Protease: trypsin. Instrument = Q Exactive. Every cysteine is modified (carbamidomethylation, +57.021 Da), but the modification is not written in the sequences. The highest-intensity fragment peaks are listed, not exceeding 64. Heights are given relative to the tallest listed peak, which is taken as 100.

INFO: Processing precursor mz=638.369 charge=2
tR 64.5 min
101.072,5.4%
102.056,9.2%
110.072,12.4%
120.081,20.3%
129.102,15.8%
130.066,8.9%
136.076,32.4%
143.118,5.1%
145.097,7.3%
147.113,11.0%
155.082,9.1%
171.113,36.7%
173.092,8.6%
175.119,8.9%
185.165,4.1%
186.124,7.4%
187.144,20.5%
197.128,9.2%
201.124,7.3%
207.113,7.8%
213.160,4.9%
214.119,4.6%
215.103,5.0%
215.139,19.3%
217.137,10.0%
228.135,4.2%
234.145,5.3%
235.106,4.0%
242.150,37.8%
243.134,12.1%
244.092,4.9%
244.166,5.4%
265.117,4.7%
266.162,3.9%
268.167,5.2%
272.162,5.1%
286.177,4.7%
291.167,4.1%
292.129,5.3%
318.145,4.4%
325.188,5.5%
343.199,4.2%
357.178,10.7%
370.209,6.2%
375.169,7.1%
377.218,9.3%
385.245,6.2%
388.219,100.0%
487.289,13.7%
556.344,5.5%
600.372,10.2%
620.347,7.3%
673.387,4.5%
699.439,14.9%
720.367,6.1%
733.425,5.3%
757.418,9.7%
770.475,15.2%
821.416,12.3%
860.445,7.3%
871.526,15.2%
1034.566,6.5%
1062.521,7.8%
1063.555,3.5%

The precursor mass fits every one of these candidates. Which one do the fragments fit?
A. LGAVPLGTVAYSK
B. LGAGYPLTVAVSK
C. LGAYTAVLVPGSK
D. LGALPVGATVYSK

Candidate C.

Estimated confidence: secure
Explained peaks:
  388.219 y4
  242.150 b3
  171.113 b2
  136.076 immonium Y
  129.102 y1-H2O
  770.475 y8
  871.526 y9
  699.439 y7
  487.289 y5
  147.113 y1
  600.372 y6
  197.128 int VP
  155.082 int PG
  173.092 int TA
  207.113 int AY-CO
  145.097 int TA-CO
  385.245 int TAVL
  370.209 y4-H2O
  292.129 int GAY
  234.145 y2
  143.118 a2
  272.162 int TAV
  213.160 int VL
  265.117 int YT
  291.167 y3
  185.165 int VL-CO
  235.106 int AY